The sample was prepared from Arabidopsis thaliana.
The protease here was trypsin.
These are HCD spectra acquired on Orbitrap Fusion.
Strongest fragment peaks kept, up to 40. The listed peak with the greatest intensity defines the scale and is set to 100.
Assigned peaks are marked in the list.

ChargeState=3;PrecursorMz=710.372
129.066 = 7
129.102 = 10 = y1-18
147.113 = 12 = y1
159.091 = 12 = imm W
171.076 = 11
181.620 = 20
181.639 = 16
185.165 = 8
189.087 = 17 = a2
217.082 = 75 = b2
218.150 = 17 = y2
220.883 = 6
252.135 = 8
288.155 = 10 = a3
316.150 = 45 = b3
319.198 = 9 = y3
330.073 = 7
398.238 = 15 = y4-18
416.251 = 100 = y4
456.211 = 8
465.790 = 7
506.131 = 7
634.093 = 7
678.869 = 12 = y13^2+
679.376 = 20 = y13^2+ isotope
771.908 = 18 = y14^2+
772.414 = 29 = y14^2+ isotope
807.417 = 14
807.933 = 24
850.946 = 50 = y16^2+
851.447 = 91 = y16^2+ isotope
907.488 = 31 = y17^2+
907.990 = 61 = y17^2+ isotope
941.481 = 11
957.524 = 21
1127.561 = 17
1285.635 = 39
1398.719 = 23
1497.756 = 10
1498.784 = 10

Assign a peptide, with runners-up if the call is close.
TDVLSAWSGIRPLAMDPTAK
Probability: 99%
Not ruled out: none in contention

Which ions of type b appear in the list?
b2 and b3.

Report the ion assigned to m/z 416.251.
The signal at m/z 416.251 corresponds to y4, namely the last 4 residues (PTAK), charge 1+.

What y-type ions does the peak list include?
y1, y2, y3, y4, y13, y14, y16 and y17.

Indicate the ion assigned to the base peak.
m/z 416.251 corresponds to y4, i.e. the last 4 residues (PTAK), charge 1+.